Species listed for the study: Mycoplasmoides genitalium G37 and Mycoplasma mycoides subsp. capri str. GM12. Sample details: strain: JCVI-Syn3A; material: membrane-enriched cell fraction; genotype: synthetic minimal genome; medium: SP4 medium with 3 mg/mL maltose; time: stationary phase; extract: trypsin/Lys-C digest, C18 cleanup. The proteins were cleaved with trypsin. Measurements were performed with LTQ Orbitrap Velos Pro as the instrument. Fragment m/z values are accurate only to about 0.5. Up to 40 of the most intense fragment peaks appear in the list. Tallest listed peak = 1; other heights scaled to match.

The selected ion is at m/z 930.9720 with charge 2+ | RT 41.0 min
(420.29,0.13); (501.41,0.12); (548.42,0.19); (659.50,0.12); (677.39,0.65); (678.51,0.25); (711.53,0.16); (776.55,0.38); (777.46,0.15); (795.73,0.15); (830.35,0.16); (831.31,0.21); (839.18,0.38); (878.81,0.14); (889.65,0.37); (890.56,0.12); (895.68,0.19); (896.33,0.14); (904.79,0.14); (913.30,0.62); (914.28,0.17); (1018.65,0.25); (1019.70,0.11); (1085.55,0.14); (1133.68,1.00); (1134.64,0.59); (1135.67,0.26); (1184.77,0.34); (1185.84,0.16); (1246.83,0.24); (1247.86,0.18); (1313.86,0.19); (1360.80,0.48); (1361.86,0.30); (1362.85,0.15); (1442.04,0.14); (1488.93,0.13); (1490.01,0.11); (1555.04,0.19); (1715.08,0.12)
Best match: IASTQNIDELVEQIC(cam)K
Assignment confidence: very high
Also possible: -
Formula: C78H133N21O29S; Precursor error: -0.2 ppm; Bonds covered: 14 of 15; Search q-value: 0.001; Order not shown by the fragments: I1-A2
Peak labels:
* 420.29 = y3 +IC(cam)K
* 548.42 = y4 +Q
* 677.39 = y5 +E
* 776.55 = y6 +V
* 889.65 = y7 +L
* 1018.65 = y8 +E
* 1133.68 = y9 +D
* 1246.83 = y10 +I
* 1360.80 = y11 +N
* 1488.93 = y12 +Q
* 795.73 = y13++ +T
* 839.18 = y14++ +S
* 501.41 = b5
* 1085.55 = b10
* 1184.77 = b11 +V
* 1313.86 = b12 +E
* 1555.04 = b14 +QI
* 1715.08 = b15 +C(cam)
* 659.50 = y5-H2O
* 711.53 = b7-NH3
* 678.51 = y5 iso1
* 777.46 = y6 iso1
* 890.56 = y7 iso1
* 1019.70 = y8 iso1
* 1134.64 = y9 iso1
* 1185.84 = b11 iso1
* 1247.86 = y10 iso1
* 1361.86 = y11 iso1
* 1490.01 = y12 iso1